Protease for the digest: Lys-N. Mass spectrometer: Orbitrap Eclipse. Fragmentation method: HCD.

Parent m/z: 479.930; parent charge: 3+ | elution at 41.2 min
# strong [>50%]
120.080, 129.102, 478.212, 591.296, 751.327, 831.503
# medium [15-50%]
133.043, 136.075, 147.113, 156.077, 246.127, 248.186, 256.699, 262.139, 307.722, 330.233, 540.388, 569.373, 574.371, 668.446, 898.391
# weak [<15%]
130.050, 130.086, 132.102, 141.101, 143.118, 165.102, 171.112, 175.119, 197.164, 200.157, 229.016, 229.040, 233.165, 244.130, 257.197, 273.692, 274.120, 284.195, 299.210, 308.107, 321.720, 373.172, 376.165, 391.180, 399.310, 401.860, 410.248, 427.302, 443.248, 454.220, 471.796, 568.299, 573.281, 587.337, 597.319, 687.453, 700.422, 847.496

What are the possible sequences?
KKAVLFC[Carbamidomethyl]LSEDK
Assignment confidence: 99%

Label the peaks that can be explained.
{"imm F": 120.080, "b2(2+)": 129.102, "y1-NH3": 130.086, "imm C(cam)": 133.043, "AV-CO internal": 143.118, "y1": 147.113, "AV internal": 171.112, "y2-H2O": 244.130, "C[Carbamidomethyl]L-CO internal": 246.127, "b2": 257.197, "y2": 262.139, "C[Carbamidomethyl]L internal": 274.120, "AVL internal": 284.195, "FC[Carbamidomethyl] internal": 308.107, "y3-H2O": 373.172, "y6(2+)": 376.165, "y3": 391.180, "a4": 399.310, "b4": 427.302, "y4": 478.212, "b5": 540.388, "y5-H2O": 573.281, "y5": 591.296, "b6": 687.453, "y6": 751.327, "y7": 898.391}

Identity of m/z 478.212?
mz=478.212; ion=y4; description=the last 4 residues (SEDK), charge 1+

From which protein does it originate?
Cofilin-1 (CFL1, P23528), residues 33 to 44.

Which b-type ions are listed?
b2, b4, b5 and b6.

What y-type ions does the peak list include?
y1, y2, y3, y4, y5, y6 and y7.